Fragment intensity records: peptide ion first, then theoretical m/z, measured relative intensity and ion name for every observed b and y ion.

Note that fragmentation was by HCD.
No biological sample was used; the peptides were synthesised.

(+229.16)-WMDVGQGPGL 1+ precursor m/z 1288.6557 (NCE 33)
662.32	100 <b3>
946.47	35 <b6>
761.39	32 <b4>
1003.49	25 <b7>
416.25	24 <b1>
818.41	23 <b5>
547.29	16 <b2>
286.18	6 <y3>
343.20	5 <y4>
1157.56	5 <b9>
528.28	1 <y6>
1100.54	1 <b8>

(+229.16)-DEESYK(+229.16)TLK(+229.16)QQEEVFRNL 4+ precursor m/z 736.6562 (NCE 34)
766.08	100 <b13^3>
723.07	62 <b12^3>
594.68	50 <b9^3>
799.10	50 <b14^3>
345.20	38 <b1>
637.37	38 <b10^3>
867.49	38 <y12^2>
474.24	25 <b2>
603.28	25 <b3>
605.82	25 <b6^2>
648.38	25 <y5>
656.35	25 <b7^2>
760.43	25 <y10^2>
777.43	25 <y6>
781.11	25 <y15^3>
824.13	25 <y16^3>
848.13	25 <b15^3>
867.14	25 <y17^3>
906.47	25 <y7>
690.31	12 <b4>
712.89	12 <b8^2>
1034.53	12 <y8>
1162.59	12 <y9>

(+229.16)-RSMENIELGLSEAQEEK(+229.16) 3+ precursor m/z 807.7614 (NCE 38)
376.28	100 <y1>
545.28	81 <b7^2>
424.22	71 <b5^2>
847.43	54 <b5>
505.32	49 <y2>
634.36	42 <y3>
1089.56	36 <b7>
630.33	31 <b9^2>
367.20	27 <b4^2>
480.76	22 <b6^2>
733.39	21 <b4>
833.46	21 <y5>
1259.66	20 <b9>
762.42	16 <y4>
601.82	15 <b8^2>
386.27	14 <b1>
960.51	11 <b6>
1049.53	10 <y7>
1459.78	9 <b11>
962.50	8 <y6>
1202.64	8 <b8>
730.39	7 <b11^2>
1219.64	6 <y9>
731.39	5 <y11^2>
237.16	4 <b2^2>
302.68	4 <b3^2>
604.34	4 <b3>
686.88	4 <b10^2>
193.64	3 <b1^2>

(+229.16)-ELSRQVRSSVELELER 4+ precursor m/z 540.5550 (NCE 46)
175.12	100 <y1>
417.25	38 <y3>
659.37	37 <y5>
546.29	36 <y4>
500.95	31 <b11^3>
359.21	30 <b1>
750.92	20 <b11^2>
472.30	18 <b2>
619.35	17 <b14^3>
788.41	17 <y6>
358.22	16 <b4^2>
304.16	13 <y2>
422.25	11 <b5^2>
559.33	10 <b3>
471.78	9 <b6^2>
581.66	8 <b13^3>
366.89	7 <b7^3>
538.64	6 <b12^3>
1061.55	6 <y9>
424.91	5 <b9^3>
658.86	5 <y11^2>
457.94	4 <b10^3>
593.35	4 <b8^2>
686.40	4 <b10^2>
871.98	4 <b13^2>
887.48	4 <y7>
974.52	4 <y8>
549.83	3 <b7^2>
636.86	3 <b9^2>
662.37	3 <b15^3>
722.89	3 <y12^2>
807.46	3 <b12^2>
395.90	2 <b8^3>
601.00	2 <y15^3>
609.33	2 <y10^2>

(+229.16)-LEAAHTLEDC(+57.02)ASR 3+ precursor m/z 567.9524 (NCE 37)
614.37	100 <b4>
543.33	50 <b3>
493.22	33 <y4>
737.29	31 <y6>
850.37	30 <y7>
951.42	28 <y8>
376.22	24 <b5^2>
472.30	22 <b2>
426.74	19 <b6^2>
608.25	19 <y5>
175.12	11 <y1>
343.25	6 <b1>
333.19	4 <y3>
751.43	4 <b5>
262.15	3 <y2>
605.32	3 <b9^2>
483.28	2 <b7^2>
544.74	2 <y9^2>
547.81	2 <b8^2>
1088.48	2 <y9>
764.37	1 <b12^2>

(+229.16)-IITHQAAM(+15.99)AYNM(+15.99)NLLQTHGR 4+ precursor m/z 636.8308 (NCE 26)
711.39	100 <y6>
598.31	89 <y5>
411.76	78 <b5^2>
861.91	67 <y15^2>
447.27	44 <b6^2>
591.83	44 <b9^2>
730.38	44 <b11^2>
860.92	44 <b13^2>
470.25	33 <y4>
482.79	33 <b7^2>
556.31	33 <b8^2>
673.36	33 <b10^2>
232.14	22 <y2>
347.73	22 <b4^2>
694.44	22 <b4>
803.90	22 <b12^2>
917.46	22 <b14^2>
356.20	11 <y6^2>
369.20	11 <y3>
557.39	11 <b3>
717.35	11 <y12^2>
790.87	11 <y13^2>
824.47	11 <y7>
826.39	11 <y14^2>
925.94	11 <y16^2>
938.52	11 <y8>

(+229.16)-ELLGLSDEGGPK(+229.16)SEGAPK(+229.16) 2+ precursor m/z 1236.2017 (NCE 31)
473.33	100 <y2>
957.55	63 <b7>
757.93	43 <y11^2>
585.38	40 <b3>
1000.04	40 <b16^2>
601.39	37 <y4>
1057.10	37 <y17^2>
1514.86	37 <y11>
755.49	30 <b5>
1385.82	30 <y10>
1000.56	27 <y16^2>
1086.59	27 <b8>
359.21	23 <b1>
472.30	23 <b2>
642.40	20 <b4>
817.46	20 <y6>
693.41	17 <y10^2>
944.01	17 <y15^2>
1200.63	17 <b10>
1271.77	17 <y8>
936.01	13 <b14^2>
1328.79	13 <y9>
1716.92	13 <y13>
1999.07	13 <b16>
376.28	10 <y1>
544.37	10 <y3>
730.43	10 <y5>
842.52	10 <b6>
858.96	10 <y13^2>
1143.61	10 <b9>
1871.02	10 <b14>
1887.02	10 <y15>
815.45	7 <y12^2>
827.97	7 <b12^2>
915.50	7 <y14^2>
1629.88	7 <y12>
1654.94	7 <b12>
871.49	3 <b13^2>
964.52	3 <b15^2>
1048.57	3 <b17^2>

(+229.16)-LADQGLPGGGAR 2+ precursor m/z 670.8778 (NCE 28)
529.32	100 <b3>
812.44	73 <y9>
827.48	41 <b6>
343.25	33 <b1>
514.27	31 <y6>
998.50	24 <y11>
175.12	15 <y1>
414.29	15 <b2>
684.38	14 <y8>
714.40	14 <b5>
657.38	10 <b4>
927.46	9 <y10>
1166.64	6 <b11>
627.36	3 <y7>
360.20	2 <y4>
417.22	2 <y5>
303.18	1 <y3>

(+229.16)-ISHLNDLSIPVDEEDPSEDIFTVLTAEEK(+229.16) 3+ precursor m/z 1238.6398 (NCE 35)
919.53	100 <y6>
1222.70	100 <b9>
806.45	86 <y5>
1109.62	84 <b8>
376.28	80 <y1>
1266.71	66 <y9>
909.50	63 <b6>
1119.65	56 <y8>
455.25	55 <b6^2>
705.40	54 <y4>
1018.60	43 <y7>
634.36	41 <y3>
1022.58	36 <b7>
505.32	34 <y2>
567.35	27 <b3>
555.31	23 <b8^2>
680.43	22 <b4>
1807.95	20 <y14>
794.47	19 <b5>
1379.80	17 <y10>
511.80	15 <b7^2>
1906.96	15 <b15>
1494.83	14 <y11>
343.25	12 <b1>
1418.82	11 <b11>
1533.85	10 <b12>
397.74	8 <b5^2>
430.29	8 <b2>
1623.87	7 <y12>
953.98	6 <b15^2>
284.18	5 <b3^2>
1662.89	5 <b13>
1710.90	5 <y13>
1791.93	5 <b14>
340.72	4 <b4^2>
611.85	3 <b9^2>

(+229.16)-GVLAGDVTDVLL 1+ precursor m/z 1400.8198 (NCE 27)
1156.64	100 <b10>
1057.57	91 <b9>
1269.73	90 <b11>
742.43	65 <b6>
841.50	44 <b7>
570.38	29 <b4>
942.55	22 <b8>
499.34	20 <b3>
386.26	12 <b2>
627.40	8 <b5>
287.19	2 <b1>